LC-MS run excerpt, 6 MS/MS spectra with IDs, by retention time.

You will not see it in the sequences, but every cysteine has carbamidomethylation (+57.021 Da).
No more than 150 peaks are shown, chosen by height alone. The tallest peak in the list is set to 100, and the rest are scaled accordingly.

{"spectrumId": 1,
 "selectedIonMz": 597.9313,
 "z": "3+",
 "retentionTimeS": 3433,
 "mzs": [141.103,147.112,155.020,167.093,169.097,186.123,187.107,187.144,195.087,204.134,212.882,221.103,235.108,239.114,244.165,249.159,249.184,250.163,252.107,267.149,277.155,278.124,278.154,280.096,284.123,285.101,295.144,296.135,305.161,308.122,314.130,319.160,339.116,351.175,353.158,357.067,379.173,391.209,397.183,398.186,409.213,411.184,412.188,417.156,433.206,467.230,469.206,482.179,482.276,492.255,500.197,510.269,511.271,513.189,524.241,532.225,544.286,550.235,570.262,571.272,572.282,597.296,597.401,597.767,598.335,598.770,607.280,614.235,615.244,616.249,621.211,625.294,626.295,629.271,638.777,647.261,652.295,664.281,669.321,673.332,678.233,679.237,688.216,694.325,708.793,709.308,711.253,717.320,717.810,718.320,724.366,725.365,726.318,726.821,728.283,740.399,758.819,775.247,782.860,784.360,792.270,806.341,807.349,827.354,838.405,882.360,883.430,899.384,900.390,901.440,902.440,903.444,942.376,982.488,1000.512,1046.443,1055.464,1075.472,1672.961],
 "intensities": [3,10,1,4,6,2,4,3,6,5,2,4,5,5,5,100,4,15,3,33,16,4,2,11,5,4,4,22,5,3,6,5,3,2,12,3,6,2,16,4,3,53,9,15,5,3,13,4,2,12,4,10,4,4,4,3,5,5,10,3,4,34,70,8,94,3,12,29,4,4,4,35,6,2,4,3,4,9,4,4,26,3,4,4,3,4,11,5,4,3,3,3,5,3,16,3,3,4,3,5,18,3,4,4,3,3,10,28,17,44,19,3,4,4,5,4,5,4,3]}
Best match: YITGHTLDVNGGM[Oxidation]HM[Oxidation]N (prob. 99%)
Order not fixed by the main ion series: Y1-I2, T3-H5, L7-D8, G12-M13, M15-N16
Fragment matches:
a2	249.159
a2 M+1	250.163
b2	277.155
int. TGH-H2O	278.124
y2	280.096
int. TGH	296.135
y3-CH4SO	353.158
int. TGHT	397.183
int. TGHT M+1	398.186
y3	417.156
a5	544.286
b5	572.282
y6-CH4SO	614.235
y6-CH4SO M+1	615.244
y5	621.211
b6	673.332
y6	678.233
y6 M+1	679.237
y7-CH4SO	728.283
y7-NH3	775.247
y7	792.270
y15-NH3^2	806.341
b8-H2O	883.430
b8	901.440
b8 M+1	902.440
b8 M+2	903.444
y9-CH4SO	942.376
b9	1000.512
y10-CH4SO	1055.464

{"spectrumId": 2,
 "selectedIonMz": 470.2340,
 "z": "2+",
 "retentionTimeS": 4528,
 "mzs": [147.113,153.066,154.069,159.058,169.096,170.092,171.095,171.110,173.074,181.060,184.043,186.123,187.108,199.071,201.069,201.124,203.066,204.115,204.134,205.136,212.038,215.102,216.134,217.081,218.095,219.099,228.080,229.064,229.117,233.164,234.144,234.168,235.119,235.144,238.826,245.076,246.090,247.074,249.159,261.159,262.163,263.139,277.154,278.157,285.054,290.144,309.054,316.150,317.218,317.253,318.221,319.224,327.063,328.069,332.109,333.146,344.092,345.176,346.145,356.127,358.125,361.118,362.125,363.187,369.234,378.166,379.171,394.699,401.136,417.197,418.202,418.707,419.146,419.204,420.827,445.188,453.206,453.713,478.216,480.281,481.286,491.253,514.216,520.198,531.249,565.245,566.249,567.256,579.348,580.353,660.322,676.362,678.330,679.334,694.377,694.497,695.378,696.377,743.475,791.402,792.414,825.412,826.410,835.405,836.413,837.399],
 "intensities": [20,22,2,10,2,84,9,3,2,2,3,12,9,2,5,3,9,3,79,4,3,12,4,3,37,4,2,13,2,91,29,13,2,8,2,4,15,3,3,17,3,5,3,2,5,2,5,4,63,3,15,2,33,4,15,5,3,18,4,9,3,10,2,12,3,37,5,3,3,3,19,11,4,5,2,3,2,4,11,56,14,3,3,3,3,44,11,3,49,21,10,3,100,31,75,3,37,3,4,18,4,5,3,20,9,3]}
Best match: NMDVYLGK (prob. 99%)
Order not fixed by the main ion series: none
Fragment matches:
y1	147.113
y2-H2O	186.123
y2-NH3	187.108
y2	204.134
y2 M+1	205.136
a2	218.095
a2 M+1	219.099
b2-H2O	228.080
b2-NH3	229.064
b2	246.090
y3	317.218
y3 M+1	318.221
y3 M+2	319.224
b3-NH3	344.092
int. MDV	346.145
b3	361.118
b3 M+1	362.125
int. DVY	378.166
int. DVY M+1	379.171
y4	480.281
y4 M+1	481.286
y5	579.348
y5 M+1	580.353
y6-H2O	676.362
y6	694.377
y6 M+1	695.378
y6 M+2	696.377
y7	825.412
y7 M+1	826.410
Further peaks fit a co-eluting peptide: FLLSDESK/2 at m/z 469.75, with y2 234.144, b2 261.159, y3 363.187, y4 478.216, y5 565.245, y6 678.330

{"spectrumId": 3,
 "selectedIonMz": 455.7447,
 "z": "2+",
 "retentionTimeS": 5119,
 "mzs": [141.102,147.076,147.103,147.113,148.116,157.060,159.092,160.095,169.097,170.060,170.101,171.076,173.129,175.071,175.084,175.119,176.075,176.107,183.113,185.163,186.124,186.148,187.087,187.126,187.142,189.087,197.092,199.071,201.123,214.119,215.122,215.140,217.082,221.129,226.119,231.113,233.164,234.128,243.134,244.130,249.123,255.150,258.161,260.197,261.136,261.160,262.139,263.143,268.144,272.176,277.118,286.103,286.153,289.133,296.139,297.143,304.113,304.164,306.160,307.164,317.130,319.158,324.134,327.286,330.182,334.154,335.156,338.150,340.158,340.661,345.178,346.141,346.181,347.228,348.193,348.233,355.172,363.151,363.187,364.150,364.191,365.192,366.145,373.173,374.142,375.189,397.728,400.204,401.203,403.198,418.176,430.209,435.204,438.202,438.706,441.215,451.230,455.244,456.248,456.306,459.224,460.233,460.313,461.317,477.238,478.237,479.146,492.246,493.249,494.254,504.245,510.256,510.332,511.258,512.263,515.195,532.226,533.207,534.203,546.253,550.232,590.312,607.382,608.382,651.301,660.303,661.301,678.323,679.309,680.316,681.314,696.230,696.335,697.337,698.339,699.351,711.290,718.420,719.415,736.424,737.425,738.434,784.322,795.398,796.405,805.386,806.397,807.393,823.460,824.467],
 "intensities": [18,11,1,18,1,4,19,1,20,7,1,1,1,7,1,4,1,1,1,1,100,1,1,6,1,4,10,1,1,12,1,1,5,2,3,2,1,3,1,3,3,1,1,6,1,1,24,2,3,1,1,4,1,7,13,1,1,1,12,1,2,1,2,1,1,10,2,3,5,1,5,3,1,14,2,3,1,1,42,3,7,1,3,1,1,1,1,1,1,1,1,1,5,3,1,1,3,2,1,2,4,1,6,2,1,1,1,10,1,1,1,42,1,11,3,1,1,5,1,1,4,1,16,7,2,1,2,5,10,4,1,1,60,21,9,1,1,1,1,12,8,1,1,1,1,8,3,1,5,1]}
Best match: SSEFLSLK (prob. 90%)
Order not fixed by the main ion series: none
Fragment matches:
a2	147.076
y1	147.113
y1 M+1	148.116
b2-H2O	157.060
b2	175.071
b2 M+1	176.075
y2	260.197
b3-H2O	286.103
b3	304.113
y3	347.228
y3 M+1	348.233
y4	460.313
y4 M+1	461.317
b5-H2O	546.253
y5	607.382
y5 M+1	608.382
b6	651.301
y6-H2O	718.420
y6	736.424
y6 M+1	737.425
y6 M+2	738.434
y7	823.460
y7 M+1	824.467
Further peaks fit a co-eluting peptide: NVWFTDK/2 at m/z 455.23, with b2 214.119, y2 262.139, y3 363.187, y4 510.256, y5 696.335, y6 795.398

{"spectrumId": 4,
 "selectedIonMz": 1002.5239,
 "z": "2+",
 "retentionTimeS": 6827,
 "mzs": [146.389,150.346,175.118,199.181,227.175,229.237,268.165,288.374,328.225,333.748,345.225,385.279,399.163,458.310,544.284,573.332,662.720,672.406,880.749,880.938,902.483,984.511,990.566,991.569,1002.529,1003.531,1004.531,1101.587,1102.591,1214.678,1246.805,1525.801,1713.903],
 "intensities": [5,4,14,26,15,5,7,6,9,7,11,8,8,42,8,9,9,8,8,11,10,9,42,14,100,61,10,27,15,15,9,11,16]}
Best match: IITSGGGGM[Oxidation]LVTNDVDLGIR (prob. 90%)
Order not fixed by the main ion series: S4-M9, V11-D14, G18-I19
Fragment matches:
y1	175.118
a2	199.181
b2	227.175
b3	328.225
y3	345.225
y4	458.310
y5	573.332
y6	672.406
y18-NH3^2	880.938
b11-H2O	984.511
parent^2	1002.529
y10	1101.587
y10 M+1	1102.591
y11	1214.678
y16-CH4SO	1525.801

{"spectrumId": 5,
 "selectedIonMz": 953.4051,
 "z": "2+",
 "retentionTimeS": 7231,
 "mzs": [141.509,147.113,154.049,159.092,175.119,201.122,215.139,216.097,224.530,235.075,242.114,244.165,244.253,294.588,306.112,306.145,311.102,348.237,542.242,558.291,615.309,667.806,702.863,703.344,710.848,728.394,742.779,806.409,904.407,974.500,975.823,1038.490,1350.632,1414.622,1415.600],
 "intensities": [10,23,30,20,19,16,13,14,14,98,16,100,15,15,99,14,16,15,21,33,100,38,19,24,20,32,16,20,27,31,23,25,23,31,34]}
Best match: SM[Oxidation]AWNMMYM[Oxidation]LGGGAEPK (prob. 90%); SM[Oxidation]AWNMM[Oxidation]YMLGGGAEPK (prob. 5%)
Same sequence; the site is what is uncertain.
Order not fixed by the main ion series: S1-M2, N5-M7, Y8-M9, G12-E15
Fragment matches (top candidate):
y1	147.113
Imm-W	159.092
b2	235.075
b3-CH4SO	242.114
y2	244.165
b3	306.112
y6	558.291
y7	615.309
y8	728.394
y10-CH4SO	974.500
y10	1038.490
y13	1414.622

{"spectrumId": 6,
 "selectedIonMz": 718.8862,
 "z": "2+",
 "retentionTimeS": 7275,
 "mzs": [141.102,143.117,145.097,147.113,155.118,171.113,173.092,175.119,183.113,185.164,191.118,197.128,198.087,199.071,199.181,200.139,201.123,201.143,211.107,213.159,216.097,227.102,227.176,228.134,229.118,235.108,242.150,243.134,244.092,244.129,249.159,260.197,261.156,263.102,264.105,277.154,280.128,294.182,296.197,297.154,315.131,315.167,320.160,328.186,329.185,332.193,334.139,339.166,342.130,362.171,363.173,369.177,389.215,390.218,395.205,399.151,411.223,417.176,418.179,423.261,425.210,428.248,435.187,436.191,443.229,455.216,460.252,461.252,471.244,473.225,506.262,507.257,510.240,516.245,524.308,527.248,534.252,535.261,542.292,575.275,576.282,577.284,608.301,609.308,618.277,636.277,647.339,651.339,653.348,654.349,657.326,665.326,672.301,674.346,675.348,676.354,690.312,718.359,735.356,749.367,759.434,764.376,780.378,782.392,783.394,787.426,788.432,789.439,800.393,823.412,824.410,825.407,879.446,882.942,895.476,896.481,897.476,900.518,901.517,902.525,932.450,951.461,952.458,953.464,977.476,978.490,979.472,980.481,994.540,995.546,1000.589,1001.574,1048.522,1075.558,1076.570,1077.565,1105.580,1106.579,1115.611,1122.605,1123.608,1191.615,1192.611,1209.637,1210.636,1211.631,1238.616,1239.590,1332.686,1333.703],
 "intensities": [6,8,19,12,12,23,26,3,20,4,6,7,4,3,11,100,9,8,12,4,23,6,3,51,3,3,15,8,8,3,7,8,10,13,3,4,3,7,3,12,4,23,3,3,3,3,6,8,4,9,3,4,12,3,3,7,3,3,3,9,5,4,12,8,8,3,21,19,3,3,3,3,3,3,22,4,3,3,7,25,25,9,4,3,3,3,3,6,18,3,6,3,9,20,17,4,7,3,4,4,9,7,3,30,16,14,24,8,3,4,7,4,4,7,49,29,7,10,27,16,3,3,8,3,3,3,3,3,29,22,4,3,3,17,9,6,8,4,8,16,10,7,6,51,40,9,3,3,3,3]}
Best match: NLSQVIEETYLK (prob. 99%)
Order not fixed by the main ion series: N1-L2
Fragment matches:
y1	147.113
int. LS-H2O	183.113
int. VI-CO	185.164
int. SQ-H2O	198.087
a2	200.139
int. LS	201.123
a2 M+1	201.143
b2-NH3	211.107
int. VI	213.159
int. SQ	216.097
b2	228.134
int. IE	243.134
int. YL-CO	249.159
y2	260.197
int. YL	277.154
b3-H2O	297.154
b3	315.167
int. LSQ	329.185
y3	423.261
b4-H2O	425.210
int. LSQV	428.248
b4	443.229
int. VIEE	471.244
int. IEET	473.225
y4	524.308
b5	542.292
y5	653.348
y5 M+1	654.349
y6-H2O	764.376
y6	782.392
y6 M+1	783.394
y7	895.476
y7 M+1	896.481
y7 M+2	897.476
y8	994.540
y8 M+1	995.546
y9-NH3	1105.580
y9-NH3 M+1	1106.579
y9	1122.605
y9 M+1	1123.608
y10-H2O	1191.615
y10-H2O M+1	1192.611
y10	1209.637
y10 M+1	1210.636
y10 M+2	1211.631

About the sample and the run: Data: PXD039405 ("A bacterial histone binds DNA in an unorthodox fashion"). Sample conditions: organism: Bdellovibrio bacteriovorus; material: cells; extract: whole cell extract; method: Q Exactive, HCD, 120 min gradient. The enzyme used for digestion was trypsin. Fragmentation was carried out by HCD.